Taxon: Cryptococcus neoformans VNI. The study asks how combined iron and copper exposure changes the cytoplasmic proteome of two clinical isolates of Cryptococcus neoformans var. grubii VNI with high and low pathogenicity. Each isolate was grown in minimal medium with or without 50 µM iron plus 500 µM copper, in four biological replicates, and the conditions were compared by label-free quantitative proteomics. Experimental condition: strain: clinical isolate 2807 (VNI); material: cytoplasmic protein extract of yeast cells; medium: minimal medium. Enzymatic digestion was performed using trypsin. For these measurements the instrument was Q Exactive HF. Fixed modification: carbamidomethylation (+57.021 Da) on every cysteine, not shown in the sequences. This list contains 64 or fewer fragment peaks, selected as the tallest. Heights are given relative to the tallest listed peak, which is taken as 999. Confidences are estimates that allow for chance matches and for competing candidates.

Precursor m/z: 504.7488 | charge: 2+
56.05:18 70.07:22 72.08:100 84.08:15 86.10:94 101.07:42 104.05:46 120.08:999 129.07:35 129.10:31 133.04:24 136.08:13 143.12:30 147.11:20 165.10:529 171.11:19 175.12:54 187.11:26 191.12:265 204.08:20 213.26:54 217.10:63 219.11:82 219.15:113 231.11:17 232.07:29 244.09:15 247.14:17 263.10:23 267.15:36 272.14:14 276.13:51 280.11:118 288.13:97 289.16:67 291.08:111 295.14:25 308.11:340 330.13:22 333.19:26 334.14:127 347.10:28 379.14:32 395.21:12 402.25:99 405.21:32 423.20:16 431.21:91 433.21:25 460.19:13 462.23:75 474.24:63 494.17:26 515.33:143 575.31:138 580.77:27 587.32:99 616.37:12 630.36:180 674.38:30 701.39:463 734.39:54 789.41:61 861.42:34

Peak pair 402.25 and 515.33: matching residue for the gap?
Measured gap 113.08 versus residue mass 113.08: a match to leucine or isoleucine (L/I).

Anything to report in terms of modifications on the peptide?
No.

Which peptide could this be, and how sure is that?
FCADLINR (0.99)

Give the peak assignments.
175.12 y1 | 289.16 y2 | 402.25 y3 | 515.33 y4 | 630.36 y5 | 701.39 y6 | 861.42 y7 | 431.21 y7(2+) | 308.11 b2 | 379.14 b3 | 494.17 b4 | 272.14 y2-17 | 280.11 a2 | 204.08 int. CA-28 | 232.07 int. CA | 347.10 int. CAD | 460.19 int. CADL | 86.10 immonium L/I | 120.08 immonium F | 133.04 immonium C(cam)

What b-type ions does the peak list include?
b2, b3 and b4.

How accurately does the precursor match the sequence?
The deviation from the calculated m/z of 504.7502 is -2.8 ppm.

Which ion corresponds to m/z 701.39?
m/z 701.39 represents y6, namely the last 6 residues (ADLINR), charge 1+.